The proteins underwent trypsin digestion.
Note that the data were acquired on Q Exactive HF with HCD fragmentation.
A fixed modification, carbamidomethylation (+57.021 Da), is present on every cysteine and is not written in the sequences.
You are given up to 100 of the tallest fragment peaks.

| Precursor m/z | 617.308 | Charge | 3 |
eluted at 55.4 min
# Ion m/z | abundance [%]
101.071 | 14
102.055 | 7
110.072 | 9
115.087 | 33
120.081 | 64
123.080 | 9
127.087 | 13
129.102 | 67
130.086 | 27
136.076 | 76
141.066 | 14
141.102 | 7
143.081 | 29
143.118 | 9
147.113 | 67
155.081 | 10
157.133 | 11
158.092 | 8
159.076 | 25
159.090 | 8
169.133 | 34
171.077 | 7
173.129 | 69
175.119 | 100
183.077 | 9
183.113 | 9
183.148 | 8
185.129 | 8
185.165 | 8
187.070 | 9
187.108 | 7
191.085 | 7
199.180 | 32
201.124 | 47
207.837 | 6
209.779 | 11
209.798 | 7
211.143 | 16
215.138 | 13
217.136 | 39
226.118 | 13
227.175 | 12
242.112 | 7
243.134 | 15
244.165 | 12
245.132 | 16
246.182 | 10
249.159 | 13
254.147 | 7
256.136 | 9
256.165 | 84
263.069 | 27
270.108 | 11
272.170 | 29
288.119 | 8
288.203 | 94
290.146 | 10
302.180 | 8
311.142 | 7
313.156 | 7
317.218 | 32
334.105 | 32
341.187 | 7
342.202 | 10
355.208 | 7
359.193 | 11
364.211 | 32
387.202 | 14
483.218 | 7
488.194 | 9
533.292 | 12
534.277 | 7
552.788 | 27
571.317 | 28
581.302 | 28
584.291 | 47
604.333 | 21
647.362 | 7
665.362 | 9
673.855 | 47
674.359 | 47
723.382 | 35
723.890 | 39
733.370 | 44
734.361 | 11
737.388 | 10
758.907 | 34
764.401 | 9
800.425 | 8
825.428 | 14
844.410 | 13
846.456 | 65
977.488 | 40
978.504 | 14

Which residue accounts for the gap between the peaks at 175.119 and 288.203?
Gap 113.084: leucine or isoleucine (L/I), residue mass 113.084.

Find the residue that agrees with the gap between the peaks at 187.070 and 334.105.
Gap 147.035: methionine (M) with oxidation, residue mass 147.035.

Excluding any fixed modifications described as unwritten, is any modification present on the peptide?
Reportable modification: yes; oxidation on M3.

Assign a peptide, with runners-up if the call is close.
ADM(ox)AVLEYVDRPGEIR
Match confidence: confident

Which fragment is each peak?
175.119 -> y1, 288.203 -> y2, 571.317 -> y5, 364.211 -> y6^2, 552.788 -> y9^2, 673.855 -> y11^2, 723.382 -> y12^2, 758.907 -> y13^2, 187.070 -> b2, 334.105 -> b3, 158.092 -> y1-NH3, 355.208 -> y6-H2O^2, 825.428 -> y7-NH3, 270.108 -> b3-CH4SO, 159.076 -> a2, 342.202 -> int(VLE), 102.055 -> immonium E, 136.076 -> immonium Y, 674.359 -> y11^2 M+1, 723.890 -> y12^2 M+1
Another precursor seems to contribute: AALMLEATDAVK (2+, m/z 616.83): 143.081 -> b2, 147.113 -> y1, 246.182 -> y2, 256.165 -> b3, 317.218 -> y3, 387.202 -> b4, 533.292 -> y5, 733.370 -> y7, 846.456 -> y8, 977.488 -> y9